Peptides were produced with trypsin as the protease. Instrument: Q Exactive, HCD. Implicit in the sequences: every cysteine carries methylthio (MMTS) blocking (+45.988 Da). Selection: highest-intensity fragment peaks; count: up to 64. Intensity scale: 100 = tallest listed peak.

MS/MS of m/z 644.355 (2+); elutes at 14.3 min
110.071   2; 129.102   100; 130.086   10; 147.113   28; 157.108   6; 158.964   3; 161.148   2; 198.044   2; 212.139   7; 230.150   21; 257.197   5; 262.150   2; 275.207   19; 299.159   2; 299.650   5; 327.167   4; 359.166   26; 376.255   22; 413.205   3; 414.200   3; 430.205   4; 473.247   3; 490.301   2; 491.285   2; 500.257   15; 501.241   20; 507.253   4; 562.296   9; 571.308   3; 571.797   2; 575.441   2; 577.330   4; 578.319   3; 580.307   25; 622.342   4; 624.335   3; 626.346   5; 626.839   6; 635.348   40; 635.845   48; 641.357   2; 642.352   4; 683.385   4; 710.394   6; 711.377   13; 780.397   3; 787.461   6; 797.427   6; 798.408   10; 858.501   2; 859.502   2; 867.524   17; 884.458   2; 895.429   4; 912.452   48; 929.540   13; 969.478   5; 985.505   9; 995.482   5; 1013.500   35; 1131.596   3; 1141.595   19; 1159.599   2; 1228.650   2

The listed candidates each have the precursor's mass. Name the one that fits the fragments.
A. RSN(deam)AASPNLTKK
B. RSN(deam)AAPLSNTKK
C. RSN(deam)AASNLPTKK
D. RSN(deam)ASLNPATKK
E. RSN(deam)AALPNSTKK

B fits best. b and y ions that find a matching peak: 15 for A, 19 for B, 15 for C, 13 for D and 17 for E.

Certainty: very strong, 98%
Marked peaks: y1-H2O+ at 129.102 | y1-NH3+ at 130.086 | y1+ at 147.113 | internal TK-H2O at 212.139 | internal TK at 230.150 | y2-H2O+ at 257.197 | y2+ at 275.207 | b6++ at 299.650 | b3+ at 359.166 | y3+ at 376.255 | b4+ at 430.205 | a5+ at 473.247 | y4+ at 490.301 | b5+ at 501.241 | b10++ at 507.253 | b11-H2O++ at 562.296 | y5+ at 577.330 | prec-H2O++ at 635.348 | prec-NH3++ at 635.845 | internal PLSNTK at 641.357 | a7+ at 683.385 | b7+ at 711.377 | b8-H2O+ at 780.397 | y7+ at 787.461 | b8+ at 798.408 | y8+ at 858.501 | y8+ isotope at 859.502 | a9+ at 884.458 | b9-NH3+ at 895.429 | b9+ at 912.452 | y9+ at 929.540 | a10+ at 985.505 | b10-H2O+ at 995.482 | b10+ at 1013.500 | y11+ at 1131.596 | b11+ at 1141.595